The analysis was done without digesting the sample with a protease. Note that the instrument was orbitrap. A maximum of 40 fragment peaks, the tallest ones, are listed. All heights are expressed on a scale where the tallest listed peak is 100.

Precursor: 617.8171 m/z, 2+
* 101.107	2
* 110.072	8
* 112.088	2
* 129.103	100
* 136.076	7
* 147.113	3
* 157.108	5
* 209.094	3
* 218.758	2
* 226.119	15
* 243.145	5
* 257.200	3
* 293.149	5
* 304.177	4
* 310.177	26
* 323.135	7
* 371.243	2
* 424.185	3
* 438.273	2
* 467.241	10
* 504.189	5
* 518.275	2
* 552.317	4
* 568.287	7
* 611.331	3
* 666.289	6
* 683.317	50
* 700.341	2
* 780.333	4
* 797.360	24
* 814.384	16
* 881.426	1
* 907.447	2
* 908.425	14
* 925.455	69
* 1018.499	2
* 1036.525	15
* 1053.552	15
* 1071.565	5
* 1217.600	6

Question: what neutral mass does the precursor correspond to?
The neutral mass is 1233.620 Da, from (m/z − 1.00728) × 2.

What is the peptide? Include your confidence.
#1 RFYTDNKKY [0.99]

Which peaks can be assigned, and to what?
  925.46 b7
  683.32 b5
  310.18 y2
  797.36 b6
  1036.53 b8-NH3
  1053.55 b8
  908.43 b7-NH3
  467.24 b3
  136.08 imm(Y)
  568.29 b4
  666.29 b5-NH3
  293.15 y2-NH3
  243.15 NK internal
  780.33 b6-NH3
  552.32 y4
  304.18 b2
  257.20 KK internal
  907.45 b7-H2O
  112.09 imm(R-NH3)
  518.28 b8-H2O 2+
  438.27 y3
  371.24 NKK internal
  101.11 imm(K)

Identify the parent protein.
Ribosome biogenesis protein WDR12 (WDR12, Q9GZL7), residues 7 to 15.